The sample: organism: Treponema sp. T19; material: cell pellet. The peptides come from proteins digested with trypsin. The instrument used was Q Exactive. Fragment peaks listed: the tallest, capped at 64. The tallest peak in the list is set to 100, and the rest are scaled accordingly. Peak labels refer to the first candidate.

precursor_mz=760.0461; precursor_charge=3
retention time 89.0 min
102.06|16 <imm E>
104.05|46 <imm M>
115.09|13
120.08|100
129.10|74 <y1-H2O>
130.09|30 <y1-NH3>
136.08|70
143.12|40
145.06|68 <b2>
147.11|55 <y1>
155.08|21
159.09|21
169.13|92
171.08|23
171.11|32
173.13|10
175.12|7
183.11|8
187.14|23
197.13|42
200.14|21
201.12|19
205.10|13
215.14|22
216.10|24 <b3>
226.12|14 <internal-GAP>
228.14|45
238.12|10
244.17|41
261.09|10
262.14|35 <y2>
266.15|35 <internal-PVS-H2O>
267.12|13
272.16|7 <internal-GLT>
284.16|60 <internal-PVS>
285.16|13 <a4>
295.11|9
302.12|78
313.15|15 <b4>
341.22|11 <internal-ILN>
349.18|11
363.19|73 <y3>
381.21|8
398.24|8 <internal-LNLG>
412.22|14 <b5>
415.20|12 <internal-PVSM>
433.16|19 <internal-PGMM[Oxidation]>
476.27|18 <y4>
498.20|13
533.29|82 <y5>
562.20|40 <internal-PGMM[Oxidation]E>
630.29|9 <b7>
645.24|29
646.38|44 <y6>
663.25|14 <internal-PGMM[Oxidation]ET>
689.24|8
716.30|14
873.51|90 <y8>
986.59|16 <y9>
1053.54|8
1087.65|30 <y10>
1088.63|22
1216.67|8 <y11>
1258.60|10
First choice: SGAPVSMPGMM[Oxidation]ETILNLGLTDK 50% / SGAPVSMPGM[Oxidation]METILNLGLTDK 40% / SGAPVSM[Oxidation]PGMMETILNLGLTDK 5%
The peaks do not settle the modification site.